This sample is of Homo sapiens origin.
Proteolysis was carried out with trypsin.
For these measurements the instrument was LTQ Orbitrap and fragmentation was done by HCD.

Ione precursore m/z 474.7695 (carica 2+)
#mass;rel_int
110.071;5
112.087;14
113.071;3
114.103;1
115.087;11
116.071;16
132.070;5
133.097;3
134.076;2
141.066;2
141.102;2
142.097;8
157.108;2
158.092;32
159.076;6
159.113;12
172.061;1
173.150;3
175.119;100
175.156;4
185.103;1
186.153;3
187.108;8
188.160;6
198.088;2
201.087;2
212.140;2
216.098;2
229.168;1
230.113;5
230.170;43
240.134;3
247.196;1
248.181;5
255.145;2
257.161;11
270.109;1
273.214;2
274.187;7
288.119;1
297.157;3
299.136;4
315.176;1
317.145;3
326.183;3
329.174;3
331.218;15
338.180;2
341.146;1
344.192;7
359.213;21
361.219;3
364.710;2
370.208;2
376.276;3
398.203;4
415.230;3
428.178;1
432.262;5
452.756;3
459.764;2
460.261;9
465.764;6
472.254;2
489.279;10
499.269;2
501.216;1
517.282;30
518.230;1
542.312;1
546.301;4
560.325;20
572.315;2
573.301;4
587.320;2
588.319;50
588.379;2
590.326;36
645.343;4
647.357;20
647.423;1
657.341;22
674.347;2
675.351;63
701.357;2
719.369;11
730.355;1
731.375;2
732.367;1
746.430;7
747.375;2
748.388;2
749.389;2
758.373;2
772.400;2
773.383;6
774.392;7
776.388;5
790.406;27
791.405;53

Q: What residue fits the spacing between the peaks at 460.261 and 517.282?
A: Observed difference: 57.021. Matching residue: glycine (G). Residue mass: 57.021.

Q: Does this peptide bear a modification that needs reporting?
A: Affirmative: a TMT 6/10/11-plex tag on the N-terminus.

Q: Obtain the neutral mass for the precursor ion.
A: With 1.00728 as the proton mass, (m/z − 1.00728) × 2 = 947.524 Da.

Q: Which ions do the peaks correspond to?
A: 112.087 -> immonium R-NH3, 141.066 -> int. TG-H2O, 157.108 -> y1-H2O, 158.092 -> y1-NH3, 159.076 -> int. TG, 159.113 -> int. SV-CO, 175.119 -> y1, 187.108 -> int. SV, 198.088 -> int. GAS-H2O, 216.098 -> int. GAS, 230.113 -> int. TGA, 230.170 -> cleaved tag, 257.161 -> y2-NH3, 274.187 -> y2, 317.145 -> int. TGAS, 331.218 -> a1, 344.192 -> y3-NH3, 359.213 -> b1, 361.219 -> y3, 415.230 -> y4-NH3, 460.261 -> b2, 465.764 -> parent-H2O 2+, 472.254 -> y5-NH3, 489.279 -> y5, 499.269 -> b3-H2O, 517.282 -> b3, 560.325 -> a4, 572.315 -> y6-H2O, 573.301 -> y6-NH3, 588.319 -> b4, 590.326 -> y6, 647.357 -> a5, 657.341 -> b5-H2O, 675.351 -> b5

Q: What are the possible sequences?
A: [+229.1629]-ETGASVR, probability 99%

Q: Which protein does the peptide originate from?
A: Nuclear valosin-containing protein-like (NVL, O15381), residues 694 to 700.

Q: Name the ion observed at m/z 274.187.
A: The identity of the m/z 274.187 peak is y2: the last 2 residues (VR), charge 1+.